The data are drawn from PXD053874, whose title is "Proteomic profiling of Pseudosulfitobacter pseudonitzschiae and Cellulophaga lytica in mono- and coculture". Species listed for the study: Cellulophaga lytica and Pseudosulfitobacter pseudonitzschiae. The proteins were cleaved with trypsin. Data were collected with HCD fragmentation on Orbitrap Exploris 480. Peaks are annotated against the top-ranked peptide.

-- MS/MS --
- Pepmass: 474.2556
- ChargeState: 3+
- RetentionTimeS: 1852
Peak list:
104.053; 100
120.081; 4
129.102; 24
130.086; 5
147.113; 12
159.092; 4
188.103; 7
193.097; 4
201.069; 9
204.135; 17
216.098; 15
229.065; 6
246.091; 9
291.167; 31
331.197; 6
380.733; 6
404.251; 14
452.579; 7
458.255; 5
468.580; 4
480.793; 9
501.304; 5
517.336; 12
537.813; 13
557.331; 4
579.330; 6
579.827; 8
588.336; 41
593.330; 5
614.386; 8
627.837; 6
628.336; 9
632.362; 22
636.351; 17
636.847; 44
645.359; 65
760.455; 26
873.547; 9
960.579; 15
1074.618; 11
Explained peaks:
104.053 → imm M
129.102 → y1-H2O
130.086 → y1-NH3
147.113 → y1
188.103 → int(NT-CO)
204.135 → y2
216.098 → int(NT)
229.065 → b2-NH3
246.091 → b2
291.167 → y3
380.733 → y7++
404.251 → y4
468.580 → precursor-NH3+++
480.793 → y9++
517.336 → y5
537.813 → y10++
579.330 → y11-H2O++
579.827 → y11-NH3++
588.336 → y11++
632.362 → y6
636.351 → y12-H2O++
636.847 → y12-NH3++
645.359 → y12++
760.455 → y7
873.547 → y8
960.579 → y9
1074.618 → y10
ID: MNTNSIKDLLSGK
Confidence in the match: 99%
Other candidates: n/a
Chemical formula: C59H105N17O21S; Precursor mass error: +4.1 ppm; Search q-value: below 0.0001; Observed mass: 1419.745 Da